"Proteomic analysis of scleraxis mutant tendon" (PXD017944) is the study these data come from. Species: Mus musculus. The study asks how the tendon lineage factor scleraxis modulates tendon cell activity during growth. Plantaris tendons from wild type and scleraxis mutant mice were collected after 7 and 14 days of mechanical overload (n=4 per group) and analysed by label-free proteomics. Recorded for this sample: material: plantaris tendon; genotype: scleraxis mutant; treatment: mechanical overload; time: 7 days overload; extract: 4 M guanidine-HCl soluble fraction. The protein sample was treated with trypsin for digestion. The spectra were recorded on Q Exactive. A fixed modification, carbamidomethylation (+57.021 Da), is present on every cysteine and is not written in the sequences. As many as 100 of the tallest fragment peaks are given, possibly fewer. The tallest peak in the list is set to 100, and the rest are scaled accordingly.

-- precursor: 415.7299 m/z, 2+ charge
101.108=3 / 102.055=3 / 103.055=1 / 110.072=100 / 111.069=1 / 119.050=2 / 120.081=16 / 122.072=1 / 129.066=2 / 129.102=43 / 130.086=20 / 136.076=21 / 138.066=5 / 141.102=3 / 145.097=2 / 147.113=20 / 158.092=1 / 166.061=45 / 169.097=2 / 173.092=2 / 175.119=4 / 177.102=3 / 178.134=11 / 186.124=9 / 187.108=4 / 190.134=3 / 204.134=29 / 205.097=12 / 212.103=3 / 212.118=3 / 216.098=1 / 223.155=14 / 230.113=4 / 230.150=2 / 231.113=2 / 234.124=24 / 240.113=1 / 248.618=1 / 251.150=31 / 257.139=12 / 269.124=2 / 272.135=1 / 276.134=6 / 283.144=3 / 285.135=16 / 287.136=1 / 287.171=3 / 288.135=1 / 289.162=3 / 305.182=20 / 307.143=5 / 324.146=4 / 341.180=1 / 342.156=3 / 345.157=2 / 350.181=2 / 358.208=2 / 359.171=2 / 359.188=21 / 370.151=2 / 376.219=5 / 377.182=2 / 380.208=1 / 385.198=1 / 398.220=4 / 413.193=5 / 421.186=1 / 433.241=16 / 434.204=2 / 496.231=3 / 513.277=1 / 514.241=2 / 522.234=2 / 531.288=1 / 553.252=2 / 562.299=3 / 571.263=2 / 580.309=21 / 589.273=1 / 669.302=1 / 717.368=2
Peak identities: 147.113 is y1 +K; 204.134 is y2 +G; 305.182 is y3 +T; 376.219 is y4 +A; 433.241 is y5 +G; 580.309 is y6 +F; 717.368 is y7 +H; 359.188 is y7^2+; 251.150 is b2 +IH; 398.220 is b3 +F; 129.102 is y1-18; 130.086 is y1-17; 186.124 is y2-18; 187.108 is y2-17; 287.171 is y3-18; 358.208 is y4-18; 562.299 is y6-18; 350.181 is y7-18^2+; 380.208 is b3-18; 223.155 is a2; 129.066 is int. GA; 145.097 is int. AT-28; 173.092 is int. AT; 177.102 is int. FG-28; 205.097 is int. FG; 212.103 is int. GAT-18; 230.113 is int. GAT; 257.139 is int. HF-28; 276.134 is int. FGA; 285.135 is int. HF; 287.136 is int. GATG; 342.156 is int. HFG; 377.182 is int. FGAT; 413.193 is int. HFGA; 101.108 is imm(K); 110.072 is imm(H); 120.081 is imm(F)
Rank 1: IHFGATGK (very strong)
Molecular formula: C38H59N11O10
Intensity explained: 72%
Bonds covered: 7 of 7
Observed mass: 829.445 Da